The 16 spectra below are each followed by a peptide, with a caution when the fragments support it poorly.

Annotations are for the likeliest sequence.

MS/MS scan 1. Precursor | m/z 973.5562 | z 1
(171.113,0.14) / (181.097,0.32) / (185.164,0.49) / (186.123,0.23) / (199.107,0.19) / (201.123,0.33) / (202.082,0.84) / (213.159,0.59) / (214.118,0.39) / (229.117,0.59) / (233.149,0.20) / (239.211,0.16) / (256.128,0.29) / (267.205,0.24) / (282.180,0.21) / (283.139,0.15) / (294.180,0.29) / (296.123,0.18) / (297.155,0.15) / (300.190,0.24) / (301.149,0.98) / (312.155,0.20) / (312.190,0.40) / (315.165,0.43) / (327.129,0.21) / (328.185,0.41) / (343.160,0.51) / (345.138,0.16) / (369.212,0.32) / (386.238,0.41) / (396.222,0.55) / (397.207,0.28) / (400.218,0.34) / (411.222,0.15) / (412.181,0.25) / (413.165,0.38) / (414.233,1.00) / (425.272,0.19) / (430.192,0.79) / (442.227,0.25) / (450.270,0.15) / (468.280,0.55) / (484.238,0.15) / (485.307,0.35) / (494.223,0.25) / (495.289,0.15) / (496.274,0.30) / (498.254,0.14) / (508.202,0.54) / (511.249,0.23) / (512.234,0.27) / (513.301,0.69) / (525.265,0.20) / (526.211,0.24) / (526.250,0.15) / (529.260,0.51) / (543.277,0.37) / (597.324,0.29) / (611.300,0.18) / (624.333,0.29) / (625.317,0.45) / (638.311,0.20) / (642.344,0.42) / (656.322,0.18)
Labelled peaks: 233.149: y2, 213.159: b2, 300.190: b3, 414.233: b4, 513.301: b5, 642.344: b6, 396.222: b4-H2O, 397.207: b4-NH3, 495.289: b5-H2O, 496.274: b5-NH3, 624.333: b6-H2O, 625.317: b6-NH3, 185.164: a2, 386.238: a4, 485.307: a5, 283.139: SNV-H2O internal, 297.155: LSN-H2O internal, 301.149: SNV internal, 315.165: LSN internal, 328.185: VEV internal, 343.160: NVE internal, 430.192: SNVE internal, 442.227: NVEV internal
Peptide call: VLSNVEVTL [0.95]
Formula: C43H76N10O15
Calculated mass: 972.5492 Da
Intensity explained: 46%
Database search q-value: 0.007

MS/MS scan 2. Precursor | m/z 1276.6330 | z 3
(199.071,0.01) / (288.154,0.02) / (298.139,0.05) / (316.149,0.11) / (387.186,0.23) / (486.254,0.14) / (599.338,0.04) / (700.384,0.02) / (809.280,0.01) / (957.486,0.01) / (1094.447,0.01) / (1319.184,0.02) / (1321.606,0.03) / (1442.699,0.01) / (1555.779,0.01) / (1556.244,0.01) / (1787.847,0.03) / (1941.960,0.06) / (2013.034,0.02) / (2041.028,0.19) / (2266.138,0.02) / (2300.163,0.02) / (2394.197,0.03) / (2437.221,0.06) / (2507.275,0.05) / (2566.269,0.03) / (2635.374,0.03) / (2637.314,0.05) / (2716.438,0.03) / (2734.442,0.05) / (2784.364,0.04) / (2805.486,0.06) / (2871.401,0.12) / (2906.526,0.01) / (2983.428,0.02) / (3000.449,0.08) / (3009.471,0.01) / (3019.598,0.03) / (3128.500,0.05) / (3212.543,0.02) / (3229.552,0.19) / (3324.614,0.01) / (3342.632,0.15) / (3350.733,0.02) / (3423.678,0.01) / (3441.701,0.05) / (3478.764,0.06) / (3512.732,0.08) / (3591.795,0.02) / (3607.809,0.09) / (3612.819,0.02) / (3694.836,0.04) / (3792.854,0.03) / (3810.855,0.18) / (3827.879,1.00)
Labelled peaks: no assignments
Peptide call: no confident match

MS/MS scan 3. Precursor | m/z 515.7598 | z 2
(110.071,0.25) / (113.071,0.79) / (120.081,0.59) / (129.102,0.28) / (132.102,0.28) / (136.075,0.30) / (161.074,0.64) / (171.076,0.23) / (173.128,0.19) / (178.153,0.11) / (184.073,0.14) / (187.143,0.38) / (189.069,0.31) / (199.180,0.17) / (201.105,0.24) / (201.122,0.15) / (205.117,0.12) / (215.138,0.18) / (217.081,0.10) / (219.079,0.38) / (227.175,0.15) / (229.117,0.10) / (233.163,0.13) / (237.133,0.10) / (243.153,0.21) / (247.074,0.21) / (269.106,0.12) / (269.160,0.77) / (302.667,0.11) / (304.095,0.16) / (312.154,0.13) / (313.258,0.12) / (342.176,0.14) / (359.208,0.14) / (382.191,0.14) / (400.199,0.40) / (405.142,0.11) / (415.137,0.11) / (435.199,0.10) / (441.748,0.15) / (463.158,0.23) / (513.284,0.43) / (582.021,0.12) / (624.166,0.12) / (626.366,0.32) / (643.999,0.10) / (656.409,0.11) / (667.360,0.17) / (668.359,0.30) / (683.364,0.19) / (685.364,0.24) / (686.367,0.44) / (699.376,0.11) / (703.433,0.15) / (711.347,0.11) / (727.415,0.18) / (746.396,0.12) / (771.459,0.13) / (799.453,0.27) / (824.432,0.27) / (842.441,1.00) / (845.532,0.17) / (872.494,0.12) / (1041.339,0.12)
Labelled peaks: 132.102: y1, 269.160: y2, 400.199: y3, 513.284: y4, 626.366: y5, 727.415: y6, 842.441: y7, 189.069: b2, 304.095: b3, 405.142: b4, 382.191: y3-H2O, 824.432: y7-H2O, 161.074: a2, 110.071: Imm-H
Peptide call: GMDTLIMHL [0.90]
Formula: C44H75N11O13S2
Calculated mass: 1029.4987 Da
Intensity explained: 35%
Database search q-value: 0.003

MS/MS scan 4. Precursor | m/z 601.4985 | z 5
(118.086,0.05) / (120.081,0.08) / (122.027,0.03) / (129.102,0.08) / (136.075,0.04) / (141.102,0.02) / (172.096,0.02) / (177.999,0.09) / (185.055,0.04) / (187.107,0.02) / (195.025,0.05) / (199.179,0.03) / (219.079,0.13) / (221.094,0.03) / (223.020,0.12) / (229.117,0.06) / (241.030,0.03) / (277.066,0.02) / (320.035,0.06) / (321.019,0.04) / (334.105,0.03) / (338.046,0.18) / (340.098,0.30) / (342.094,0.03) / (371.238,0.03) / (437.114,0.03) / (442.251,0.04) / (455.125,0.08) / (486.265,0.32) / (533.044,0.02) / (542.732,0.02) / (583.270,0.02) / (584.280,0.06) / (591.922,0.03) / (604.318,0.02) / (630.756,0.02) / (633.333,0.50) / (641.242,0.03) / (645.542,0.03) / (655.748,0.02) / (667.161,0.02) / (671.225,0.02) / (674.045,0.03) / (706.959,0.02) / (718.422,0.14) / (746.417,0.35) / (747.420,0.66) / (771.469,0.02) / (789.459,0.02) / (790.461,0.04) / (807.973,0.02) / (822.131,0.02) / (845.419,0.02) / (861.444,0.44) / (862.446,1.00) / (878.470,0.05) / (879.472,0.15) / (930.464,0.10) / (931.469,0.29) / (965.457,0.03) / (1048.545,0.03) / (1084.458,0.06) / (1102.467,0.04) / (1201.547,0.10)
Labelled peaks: no assignments
Peptide call: unassigned

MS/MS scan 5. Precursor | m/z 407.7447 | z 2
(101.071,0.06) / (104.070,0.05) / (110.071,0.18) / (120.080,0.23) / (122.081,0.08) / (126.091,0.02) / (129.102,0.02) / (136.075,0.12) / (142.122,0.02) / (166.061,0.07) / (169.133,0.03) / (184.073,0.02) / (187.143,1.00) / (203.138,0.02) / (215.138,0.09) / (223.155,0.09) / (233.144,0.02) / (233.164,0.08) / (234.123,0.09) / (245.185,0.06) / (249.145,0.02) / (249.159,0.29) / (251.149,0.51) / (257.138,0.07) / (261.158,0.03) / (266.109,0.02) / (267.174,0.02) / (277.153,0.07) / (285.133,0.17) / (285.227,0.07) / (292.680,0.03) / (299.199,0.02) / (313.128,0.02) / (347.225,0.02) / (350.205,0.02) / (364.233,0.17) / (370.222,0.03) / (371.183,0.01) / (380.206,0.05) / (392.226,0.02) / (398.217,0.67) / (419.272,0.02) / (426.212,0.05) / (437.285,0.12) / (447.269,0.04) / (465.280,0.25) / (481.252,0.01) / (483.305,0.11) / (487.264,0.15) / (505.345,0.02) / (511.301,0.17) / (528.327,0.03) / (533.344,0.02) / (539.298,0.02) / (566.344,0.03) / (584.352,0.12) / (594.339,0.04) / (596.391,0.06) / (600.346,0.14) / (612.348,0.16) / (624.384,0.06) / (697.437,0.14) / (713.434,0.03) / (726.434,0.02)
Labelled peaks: no assignments
Peptide call: not identified

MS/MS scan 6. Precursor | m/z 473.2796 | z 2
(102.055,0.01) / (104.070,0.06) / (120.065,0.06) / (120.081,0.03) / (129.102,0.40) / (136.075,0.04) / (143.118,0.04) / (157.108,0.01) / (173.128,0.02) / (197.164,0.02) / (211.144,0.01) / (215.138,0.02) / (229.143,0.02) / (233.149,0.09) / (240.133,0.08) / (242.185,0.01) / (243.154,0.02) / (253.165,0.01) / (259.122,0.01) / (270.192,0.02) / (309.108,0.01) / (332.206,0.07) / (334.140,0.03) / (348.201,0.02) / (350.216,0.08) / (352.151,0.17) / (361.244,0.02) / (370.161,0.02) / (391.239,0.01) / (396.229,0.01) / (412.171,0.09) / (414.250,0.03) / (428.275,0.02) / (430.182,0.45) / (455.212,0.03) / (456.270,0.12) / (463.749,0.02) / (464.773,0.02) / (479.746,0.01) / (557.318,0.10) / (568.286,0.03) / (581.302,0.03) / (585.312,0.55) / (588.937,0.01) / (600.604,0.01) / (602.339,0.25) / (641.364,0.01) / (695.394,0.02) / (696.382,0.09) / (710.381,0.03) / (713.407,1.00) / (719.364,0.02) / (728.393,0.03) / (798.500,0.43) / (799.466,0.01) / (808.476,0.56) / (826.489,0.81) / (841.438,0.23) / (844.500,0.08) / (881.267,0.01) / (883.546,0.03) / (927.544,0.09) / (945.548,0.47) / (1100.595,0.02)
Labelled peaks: no assignments
Peptide call: unknown

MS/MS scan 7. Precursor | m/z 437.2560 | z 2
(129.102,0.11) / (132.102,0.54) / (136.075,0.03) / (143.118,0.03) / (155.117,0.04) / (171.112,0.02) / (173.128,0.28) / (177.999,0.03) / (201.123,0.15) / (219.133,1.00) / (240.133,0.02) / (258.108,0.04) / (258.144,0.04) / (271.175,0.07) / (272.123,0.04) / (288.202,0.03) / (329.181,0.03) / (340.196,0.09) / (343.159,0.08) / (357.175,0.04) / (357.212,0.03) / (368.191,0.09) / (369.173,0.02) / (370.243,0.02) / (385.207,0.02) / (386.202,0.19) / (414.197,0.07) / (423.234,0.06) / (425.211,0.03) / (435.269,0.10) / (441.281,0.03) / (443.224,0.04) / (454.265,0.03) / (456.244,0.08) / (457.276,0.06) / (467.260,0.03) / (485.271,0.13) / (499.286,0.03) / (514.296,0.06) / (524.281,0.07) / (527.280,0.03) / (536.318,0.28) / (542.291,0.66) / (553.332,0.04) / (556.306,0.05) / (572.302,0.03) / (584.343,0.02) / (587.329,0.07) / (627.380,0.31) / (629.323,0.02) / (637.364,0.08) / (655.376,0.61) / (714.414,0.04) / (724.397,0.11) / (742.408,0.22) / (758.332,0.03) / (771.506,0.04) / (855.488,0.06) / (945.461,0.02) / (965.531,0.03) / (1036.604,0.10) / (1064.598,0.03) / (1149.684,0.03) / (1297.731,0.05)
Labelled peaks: 132.102: y1, 219.133: y2, 271.175: b3, 386.202: b4, 485.271: b5, 542.291: b6, 655.376: b7, 742.408: b8, 201.123: y2-H2O, 368.191: b4-H2O, 369.173: b4-NH3, 467.260: b5-H2O, 524.281: b6-H2O, 637.364: b7-H2O, 724.397: b8-H2O, 457.276: a5, 514.296: a6, 627.380: a7, 714.414: a8, 143.118: GI-CO internal, 171.112: GI internal, 240.133: GIS-H2O internal, 258.108: AAD internal, 258.144: GIS internal, 272.123: DVG internal, 343.159: ADVG internal, 357.175: AADV internal, 357.212: VGIS internal, 385.207: DVGI internal
Peptide call: KAADVGISL [0.95]
Formula: C38H68N10O13
Calculated mass: 872.4967 Da
Intensity explained: 70%
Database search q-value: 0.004

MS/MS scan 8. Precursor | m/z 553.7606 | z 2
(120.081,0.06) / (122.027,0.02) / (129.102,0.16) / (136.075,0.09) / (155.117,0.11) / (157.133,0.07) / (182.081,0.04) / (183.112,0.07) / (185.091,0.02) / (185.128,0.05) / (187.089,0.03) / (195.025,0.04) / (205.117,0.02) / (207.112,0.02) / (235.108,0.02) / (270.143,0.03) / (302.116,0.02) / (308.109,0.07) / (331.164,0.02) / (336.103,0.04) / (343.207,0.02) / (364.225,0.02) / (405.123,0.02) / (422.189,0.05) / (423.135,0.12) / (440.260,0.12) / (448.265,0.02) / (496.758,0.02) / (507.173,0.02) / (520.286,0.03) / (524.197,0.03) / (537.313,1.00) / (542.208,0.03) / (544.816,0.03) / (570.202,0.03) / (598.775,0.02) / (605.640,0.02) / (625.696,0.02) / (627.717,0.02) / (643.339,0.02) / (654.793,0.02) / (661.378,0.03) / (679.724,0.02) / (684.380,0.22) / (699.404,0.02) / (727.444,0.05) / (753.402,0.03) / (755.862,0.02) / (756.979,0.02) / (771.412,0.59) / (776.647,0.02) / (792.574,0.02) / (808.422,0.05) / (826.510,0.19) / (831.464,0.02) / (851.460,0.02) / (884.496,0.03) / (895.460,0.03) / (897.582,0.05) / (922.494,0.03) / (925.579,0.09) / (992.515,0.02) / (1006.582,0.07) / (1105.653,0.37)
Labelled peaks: no assignments
Peptide call: unknown

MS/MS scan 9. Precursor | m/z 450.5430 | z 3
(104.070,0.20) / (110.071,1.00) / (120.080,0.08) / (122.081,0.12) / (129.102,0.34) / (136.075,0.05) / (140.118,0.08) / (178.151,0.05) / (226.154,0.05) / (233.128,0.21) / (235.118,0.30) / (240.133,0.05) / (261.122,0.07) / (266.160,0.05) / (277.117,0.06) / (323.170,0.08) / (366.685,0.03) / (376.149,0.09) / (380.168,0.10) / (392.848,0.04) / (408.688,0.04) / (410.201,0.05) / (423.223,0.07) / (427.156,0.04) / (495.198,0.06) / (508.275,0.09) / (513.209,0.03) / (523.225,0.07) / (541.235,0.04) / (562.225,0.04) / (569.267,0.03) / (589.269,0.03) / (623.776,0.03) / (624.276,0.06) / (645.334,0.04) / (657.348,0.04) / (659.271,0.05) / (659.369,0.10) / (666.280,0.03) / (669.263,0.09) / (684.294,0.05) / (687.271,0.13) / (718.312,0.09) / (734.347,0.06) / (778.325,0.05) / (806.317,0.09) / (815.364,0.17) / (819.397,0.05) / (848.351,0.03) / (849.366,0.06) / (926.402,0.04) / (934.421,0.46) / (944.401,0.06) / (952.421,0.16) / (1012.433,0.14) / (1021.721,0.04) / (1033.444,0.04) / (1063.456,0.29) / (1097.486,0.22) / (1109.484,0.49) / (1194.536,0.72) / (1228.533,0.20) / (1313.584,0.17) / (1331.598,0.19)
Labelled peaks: no assignments
Peptide call: not identified

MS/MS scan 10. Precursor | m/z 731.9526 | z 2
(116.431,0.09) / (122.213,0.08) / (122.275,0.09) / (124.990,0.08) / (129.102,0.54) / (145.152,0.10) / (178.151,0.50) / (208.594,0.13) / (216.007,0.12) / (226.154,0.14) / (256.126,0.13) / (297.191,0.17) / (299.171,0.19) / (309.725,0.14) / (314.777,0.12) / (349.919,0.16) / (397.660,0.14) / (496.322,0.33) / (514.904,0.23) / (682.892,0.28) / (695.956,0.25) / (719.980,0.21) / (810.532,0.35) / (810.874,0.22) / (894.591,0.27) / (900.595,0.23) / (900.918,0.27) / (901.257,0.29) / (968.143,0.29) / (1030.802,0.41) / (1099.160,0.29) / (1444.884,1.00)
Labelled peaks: no assignments
Peptide call: unidentified

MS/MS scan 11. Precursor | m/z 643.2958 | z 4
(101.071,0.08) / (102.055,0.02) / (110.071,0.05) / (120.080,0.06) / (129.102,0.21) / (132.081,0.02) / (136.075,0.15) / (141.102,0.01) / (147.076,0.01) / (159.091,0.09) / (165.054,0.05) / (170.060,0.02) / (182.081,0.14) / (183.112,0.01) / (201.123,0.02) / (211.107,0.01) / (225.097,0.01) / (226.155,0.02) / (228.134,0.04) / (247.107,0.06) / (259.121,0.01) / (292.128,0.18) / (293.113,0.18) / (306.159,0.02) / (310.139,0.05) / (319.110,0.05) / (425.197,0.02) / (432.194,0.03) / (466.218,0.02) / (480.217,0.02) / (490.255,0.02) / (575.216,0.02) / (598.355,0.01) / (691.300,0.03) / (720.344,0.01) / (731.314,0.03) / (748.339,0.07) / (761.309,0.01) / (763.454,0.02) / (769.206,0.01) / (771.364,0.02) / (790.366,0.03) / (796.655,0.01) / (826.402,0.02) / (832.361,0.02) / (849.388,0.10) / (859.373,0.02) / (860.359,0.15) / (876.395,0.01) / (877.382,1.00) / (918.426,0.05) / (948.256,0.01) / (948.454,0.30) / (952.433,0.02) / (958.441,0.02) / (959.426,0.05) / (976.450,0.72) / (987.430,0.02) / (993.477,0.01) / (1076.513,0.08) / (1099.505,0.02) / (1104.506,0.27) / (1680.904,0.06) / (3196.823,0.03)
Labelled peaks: no assignments
Peptide call: no confident match

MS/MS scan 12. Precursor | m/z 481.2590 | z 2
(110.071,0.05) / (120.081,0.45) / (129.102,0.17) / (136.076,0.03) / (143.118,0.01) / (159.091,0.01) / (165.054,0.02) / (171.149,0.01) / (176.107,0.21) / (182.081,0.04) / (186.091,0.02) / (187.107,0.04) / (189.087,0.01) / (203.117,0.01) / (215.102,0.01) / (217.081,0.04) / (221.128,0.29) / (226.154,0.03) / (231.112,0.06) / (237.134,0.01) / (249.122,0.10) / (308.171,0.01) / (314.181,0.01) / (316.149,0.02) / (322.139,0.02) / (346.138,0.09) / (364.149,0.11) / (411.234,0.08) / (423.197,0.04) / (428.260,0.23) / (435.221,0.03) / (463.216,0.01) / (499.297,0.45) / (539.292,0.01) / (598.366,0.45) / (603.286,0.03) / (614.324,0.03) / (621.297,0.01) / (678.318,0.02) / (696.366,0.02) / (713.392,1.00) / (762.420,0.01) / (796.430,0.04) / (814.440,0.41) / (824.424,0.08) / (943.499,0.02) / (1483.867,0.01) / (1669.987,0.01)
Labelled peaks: 428.260: y4, 499.297: y5, 598.366: y6, 713.392: y7, 814.440: y8, 249.122: b2, 364.149: b3, 463.216: b4, 314.181: y3-NH3, 411.234: y4-NH3, 696.366: y7-NH3, 796.430: y8-H2O, 231.112: b2-H2O, 346.138: b3-H2O, 221.128: a2, 435.221: a4, 187.107: DV-CO internal, 189.087: TD-CO internal, 215.102: DV internal, 217.081: TD internal, 316.149: TDV internal, 120.081: Imm-F
Peptide call: FTDVAPRGV [0.95]
Formula: C43H68N12O13
Calculated mass: 960.5029 Da
Intensity explained: 81%
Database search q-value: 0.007

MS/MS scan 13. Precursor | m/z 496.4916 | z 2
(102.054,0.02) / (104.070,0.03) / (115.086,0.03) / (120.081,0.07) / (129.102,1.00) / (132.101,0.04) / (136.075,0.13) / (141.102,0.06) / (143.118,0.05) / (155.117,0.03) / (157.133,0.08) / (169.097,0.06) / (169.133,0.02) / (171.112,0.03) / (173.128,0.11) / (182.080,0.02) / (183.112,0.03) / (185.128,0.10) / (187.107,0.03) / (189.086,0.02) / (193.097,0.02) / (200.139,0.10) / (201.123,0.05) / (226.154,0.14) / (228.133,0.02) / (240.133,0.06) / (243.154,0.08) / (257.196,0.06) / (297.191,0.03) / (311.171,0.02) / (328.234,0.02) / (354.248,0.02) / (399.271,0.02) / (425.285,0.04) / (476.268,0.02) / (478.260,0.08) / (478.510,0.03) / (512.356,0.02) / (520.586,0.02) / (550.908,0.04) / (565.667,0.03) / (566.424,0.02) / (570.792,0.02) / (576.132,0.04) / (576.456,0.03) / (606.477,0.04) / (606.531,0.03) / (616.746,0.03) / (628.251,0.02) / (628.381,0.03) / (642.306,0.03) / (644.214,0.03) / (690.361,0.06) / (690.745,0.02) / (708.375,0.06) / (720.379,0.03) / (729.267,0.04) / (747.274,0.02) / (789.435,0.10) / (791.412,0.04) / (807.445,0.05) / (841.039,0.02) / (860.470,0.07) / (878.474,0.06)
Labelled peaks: no assignments
Peptide call: not identified

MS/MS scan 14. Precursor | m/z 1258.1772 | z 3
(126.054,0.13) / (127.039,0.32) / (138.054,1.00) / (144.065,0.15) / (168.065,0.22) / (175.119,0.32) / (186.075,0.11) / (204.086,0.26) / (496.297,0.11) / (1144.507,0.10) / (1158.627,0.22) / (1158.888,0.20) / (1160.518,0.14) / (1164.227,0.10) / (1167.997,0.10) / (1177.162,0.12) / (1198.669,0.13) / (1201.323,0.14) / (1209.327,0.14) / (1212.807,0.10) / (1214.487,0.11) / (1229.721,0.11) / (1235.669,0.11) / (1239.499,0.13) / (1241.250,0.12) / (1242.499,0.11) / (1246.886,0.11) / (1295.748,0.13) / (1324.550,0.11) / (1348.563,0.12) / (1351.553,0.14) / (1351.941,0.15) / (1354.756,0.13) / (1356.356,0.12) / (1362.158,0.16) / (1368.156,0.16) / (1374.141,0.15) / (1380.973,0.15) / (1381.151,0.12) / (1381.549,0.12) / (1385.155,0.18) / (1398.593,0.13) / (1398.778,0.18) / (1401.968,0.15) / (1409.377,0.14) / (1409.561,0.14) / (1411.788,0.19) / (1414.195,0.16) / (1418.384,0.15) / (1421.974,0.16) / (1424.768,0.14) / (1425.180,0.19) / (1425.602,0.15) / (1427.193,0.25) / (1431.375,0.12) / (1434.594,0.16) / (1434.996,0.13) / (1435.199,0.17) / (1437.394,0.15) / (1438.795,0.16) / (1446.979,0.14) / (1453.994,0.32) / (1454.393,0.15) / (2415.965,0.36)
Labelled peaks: no assignments
Peptide call: no peptide assigned

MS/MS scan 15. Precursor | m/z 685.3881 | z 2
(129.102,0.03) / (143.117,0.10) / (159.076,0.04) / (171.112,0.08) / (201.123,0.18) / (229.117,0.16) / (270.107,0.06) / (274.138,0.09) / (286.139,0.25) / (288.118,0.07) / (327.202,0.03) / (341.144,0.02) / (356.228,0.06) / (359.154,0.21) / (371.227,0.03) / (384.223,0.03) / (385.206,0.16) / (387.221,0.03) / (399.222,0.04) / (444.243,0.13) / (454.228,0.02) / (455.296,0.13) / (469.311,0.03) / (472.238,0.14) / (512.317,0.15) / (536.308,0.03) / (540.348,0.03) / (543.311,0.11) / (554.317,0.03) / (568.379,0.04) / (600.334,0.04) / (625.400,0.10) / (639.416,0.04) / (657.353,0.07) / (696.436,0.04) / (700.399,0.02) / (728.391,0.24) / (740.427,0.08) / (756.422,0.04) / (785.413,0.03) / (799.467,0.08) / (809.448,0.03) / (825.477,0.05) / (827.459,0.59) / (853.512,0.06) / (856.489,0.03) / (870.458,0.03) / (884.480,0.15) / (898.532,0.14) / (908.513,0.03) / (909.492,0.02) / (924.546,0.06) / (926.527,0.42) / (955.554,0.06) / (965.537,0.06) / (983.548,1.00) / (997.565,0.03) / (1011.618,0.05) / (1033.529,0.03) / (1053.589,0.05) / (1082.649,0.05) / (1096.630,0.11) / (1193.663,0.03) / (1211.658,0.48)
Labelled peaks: no assignments
Peptide call: no confident match

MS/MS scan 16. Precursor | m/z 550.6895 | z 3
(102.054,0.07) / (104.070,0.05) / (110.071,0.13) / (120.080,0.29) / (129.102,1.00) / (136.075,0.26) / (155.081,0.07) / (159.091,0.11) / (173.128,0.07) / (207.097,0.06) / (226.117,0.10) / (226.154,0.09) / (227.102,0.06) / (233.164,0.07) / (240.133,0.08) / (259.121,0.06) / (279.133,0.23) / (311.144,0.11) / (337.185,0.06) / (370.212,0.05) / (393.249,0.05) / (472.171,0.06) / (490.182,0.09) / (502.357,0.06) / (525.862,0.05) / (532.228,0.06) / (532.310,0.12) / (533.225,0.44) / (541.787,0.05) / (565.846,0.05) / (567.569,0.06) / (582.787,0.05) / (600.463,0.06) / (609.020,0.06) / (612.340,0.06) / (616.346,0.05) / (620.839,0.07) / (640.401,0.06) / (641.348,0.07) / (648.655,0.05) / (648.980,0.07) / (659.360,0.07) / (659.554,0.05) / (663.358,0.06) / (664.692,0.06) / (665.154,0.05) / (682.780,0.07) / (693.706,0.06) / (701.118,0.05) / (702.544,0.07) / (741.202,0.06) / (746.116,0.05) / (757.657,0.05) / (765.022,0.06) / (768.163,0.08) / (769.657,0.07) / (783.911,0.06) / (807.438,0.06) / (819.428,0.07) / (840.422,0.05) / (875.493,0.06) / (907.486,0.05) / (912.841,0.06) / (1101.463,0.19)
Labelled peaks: no assignments
Peptide call: no peptide assigned

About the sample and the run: PMA-differentiated THP-1 cells infected with BCG-GFP; lysis, immunoprecipitation with W6/32 (HLA class I), acid elution, RP-HPLC cleanup into two pooled fractions (odd/even); nanoLC-MS/MS on Orbitrap Fusion Lumos, HCD, searched with no enzyme specificity. Protease treatment was omitted before the peptides were measured. The experiment used Orbitrap Fusion Lumos as its mass spectrometer.